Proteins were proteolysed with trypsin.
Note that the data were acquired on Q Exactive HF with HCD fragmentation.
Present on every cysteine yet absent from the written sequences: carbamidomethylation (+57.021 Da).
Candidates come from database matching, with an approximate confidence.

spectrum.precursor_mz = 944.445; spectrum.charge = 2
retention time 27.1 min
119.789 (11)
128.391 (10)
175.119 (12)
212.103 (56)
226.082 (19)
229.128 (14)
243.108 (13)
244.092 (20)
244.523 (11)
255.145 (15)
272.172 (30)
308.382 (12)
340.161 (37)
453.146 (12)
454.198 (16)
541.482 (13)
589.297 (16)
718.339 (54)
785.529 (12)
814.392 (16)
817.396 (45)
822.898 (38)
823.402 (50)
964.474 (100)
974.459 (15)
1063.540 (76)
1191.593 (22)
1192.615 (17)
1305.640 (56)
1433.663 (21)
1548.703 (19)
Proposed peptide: ENPNQNQVFVEESTPR
Posterior probability: 0.99
Mods: none | Monoisotopic mass: 1886.8759 Da | Explained intensity: 79% | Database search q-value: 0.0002 | Measured neutral mass: 1886.875 Da | Order not shown by the fragments: E1-N2, P3-Q5, E12-T14
Fragment annotation:
y1: 175.119
internal-NP: 212.103
b2-H2O: 226.082
internal-NQ: 243.108
b2: 244.092
y2-NH3: 255.145
y2: 272.172
internal-PNQ: 340.161
y5: 589.297
y6: 718.339
y14-NH3^2: 814.392
y7: 817.396
y14^2: 822.898
y14^2 isotope: 823.402
y8: 964.474
y9: 1063.540
y10: 1191.593
y11: 1305.640